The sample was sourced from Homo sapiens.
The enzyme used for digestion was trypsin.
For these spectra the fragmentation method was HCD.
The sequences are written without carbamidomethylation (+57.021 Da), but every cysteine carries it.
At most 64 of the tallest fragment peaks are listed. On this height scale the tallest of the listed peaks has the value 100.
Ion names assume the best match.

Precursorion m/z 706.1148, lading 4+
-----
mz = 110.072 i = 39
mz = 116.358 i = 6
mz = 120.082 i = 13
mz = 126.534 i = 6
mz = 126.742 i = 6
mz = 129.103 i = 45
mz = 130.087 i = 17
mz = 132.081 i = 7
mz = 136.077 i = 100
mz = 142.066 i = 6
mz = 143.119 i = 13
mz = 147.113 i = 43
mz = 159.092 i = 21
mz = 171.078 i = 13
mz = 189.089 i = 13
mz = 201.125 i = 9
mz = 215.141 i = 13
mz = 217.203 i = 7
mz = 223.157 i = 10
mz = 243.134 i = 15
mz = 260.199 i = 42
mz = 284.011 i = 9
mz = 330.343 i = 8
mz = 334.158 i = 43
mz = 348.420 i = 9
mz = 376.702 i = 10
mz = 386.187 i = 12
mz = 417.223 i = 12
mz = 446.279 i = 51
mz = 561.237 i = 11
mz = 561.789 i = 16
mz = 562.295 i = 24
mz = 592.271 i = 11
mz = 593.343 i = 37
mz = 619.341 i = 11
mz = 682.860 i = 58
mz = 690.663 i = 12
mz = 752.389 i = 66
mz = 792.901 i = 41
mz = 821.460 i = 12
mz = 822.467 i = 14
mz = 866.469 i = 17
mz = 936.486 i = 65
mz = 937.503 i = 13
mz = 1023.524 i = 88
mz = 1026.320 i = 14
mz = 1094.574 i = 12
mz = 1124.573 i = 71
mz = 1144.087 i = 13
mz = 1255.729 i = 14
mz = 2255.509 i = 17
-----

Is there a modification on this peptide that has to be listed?
No modification to report.

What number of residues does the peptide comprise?
Length: 24 residues.

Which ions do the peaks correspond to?
imm(H) (110.07), imm(F) (120.08), y1-H2O (129.10), y1-NH3 (130.09), imm(Y) (136.08), y1 (147.11), imm(W) (159.09), internal-TS-H2O (171.08), internal-TS (189.09), internal-IT (215.14), internal-IE (243.13), y2 (260.20), internal-FW (334.16), b6^2+ (376.70), b3 (417.22), y3 (446.28), b10^2+ (561.79), y4 (593.34), y10^2+ (619.34), b12^2+ (682.86), b6 (752.39), b14^2+ (792.90), y6 (821.46), y7 (936.49), y8 (1023.52), y9 (1124.57)

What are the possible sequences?
PRYPTHIEGALEYGITSDDIFWLK - 99%

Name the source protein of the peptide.
Thioredoxin reductase 2, mitochondrial (TXNRD2, Q9NNW7), residues 192 to 215.